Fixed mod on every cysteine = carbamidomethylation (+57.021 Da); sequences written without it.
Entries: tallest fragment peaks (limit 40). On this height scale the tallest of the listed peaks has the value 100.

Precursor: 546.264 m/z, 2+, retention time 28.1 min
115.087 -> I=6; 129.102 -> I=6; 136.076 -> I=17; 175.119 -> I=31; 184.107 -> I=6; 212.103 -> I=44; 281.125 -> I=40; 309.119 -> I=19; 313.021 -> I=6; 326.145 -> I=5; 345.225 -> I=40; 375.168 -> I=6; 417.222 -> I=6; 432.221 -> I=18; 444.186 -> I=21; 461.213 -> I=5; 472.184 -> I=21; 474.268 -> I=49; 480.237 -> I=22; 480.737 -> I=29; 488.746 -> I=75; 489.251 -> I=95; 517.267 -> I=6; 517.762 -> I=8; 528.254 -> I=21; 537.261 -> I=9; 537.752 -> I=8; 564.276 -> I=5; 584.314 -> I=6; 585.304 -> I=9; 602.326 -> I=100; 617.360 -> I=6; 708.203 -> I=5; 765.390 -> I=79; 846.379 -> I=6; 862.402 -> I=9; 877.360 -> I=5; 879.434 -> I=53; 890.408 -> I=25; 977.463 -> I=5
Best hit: GGPNYQEGLR as its M+1 isotope
Confidence in the match: very likely, 90%
PTMs: none; Bond coverage: 7 of 9; From protein: ATP-citrate synthase (ACLY, P53396); Position in protein: 380-389; Organism: Homo sapiens; Precursor neutral mass: 1090.513 Da (M+1 peak); Residues whose order the peaks leave open: G8-L9
What each peak is:
* 136.076 = imm(Y)
* 175.119 = y1
* 184.107 = a3
* 212.103 = b3
* 309.119 = b4-17
* 326.145 = b4
* 345.225 = y3
* 375.168 = internal PNY
* 472.184 = b5-17
* 474.268 = y4
* 480.237 = y8-17^2+
* 480.737 = y8-17^2+ M+1
* 488.746 = y8^2+
* 489.251 = y8^2+ M+1
* 537.261 = prec-17^2+
* 584.314 = y5-18
* 585.304 = y5-17
* 602.326 = y5
* 765.390 = y6
* 862.402 = y7-17
* 879.434 = y7

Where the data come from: This sample is of Homo sapiens origin. The proteins had been digested by trypsin. These are HCD spectra.